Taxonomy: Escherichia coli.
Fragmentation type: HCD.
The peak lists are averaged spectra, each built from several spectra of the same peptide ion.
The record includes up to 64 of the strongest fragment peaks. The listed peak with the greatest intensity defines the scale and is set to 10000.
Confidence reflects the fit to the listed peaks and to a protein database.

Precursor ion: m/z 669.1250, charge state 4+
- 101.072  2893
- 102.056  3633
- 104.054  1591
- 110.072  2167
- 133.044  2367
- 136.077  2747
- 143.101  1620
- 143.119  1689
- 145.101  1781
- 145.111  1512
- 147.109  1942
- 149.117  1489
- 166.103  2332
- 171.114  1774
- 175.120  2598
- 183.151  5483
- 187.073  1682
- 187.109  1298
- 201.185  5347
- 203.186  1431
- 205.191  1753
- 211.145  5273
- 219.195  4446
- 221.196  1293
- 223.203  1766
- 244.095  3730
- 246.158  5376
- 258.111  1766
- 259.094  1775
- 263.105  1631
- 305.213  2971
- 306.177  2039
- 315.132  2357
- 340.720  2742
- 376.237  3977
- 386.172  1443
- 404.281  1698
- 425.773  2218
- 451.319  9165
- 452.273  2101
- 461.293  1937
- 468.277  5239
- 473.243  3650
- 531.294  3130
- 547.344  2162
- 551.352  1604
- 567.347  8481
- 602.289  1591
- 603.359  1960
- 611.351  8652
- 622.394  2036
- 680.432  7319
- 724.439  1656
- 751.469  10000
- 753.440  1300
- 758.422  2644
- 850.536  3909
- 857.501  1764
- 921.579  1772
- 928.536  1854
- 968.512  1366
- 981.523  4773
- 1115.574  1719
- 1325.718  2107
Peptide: (itraq8)-YVLAVAADQLPLFDELC(cam)K(itraq8)
Chance of being right: 99%
Not ruled out: none
Matched intensity: 47%
Bonds covered: 12 of 17
From protein: Phosphoribosylformylglycinamidine synthase (purL, P15254)
Position in protein: 551-568
Stretches of unproven order: A7-L10, P11-L12, D14-E15
Ions assigned: 101.072 is imm Q, 102.056 is imm E, 133.044 is imm C(cam), 136.077 is imm Y, 258.111 is int. AAD, 305.213 is intact tag, 306.177 is y2²⁺, 315.132 is int. ADQ, 386.172 is int. AADQ, 451.319 is y1, 468.277 is b1, 473.243 is int. PLFD, 567.347 is b2, 602.289 is int. PLFDE, 611.351 is y2, 680.432 is b3, 724.439 is y3, 751.469 is b4, 850.536 is b5, 921.579 is b6, 968.512 is y5, 1115.574 is y6, 1325.718 is y8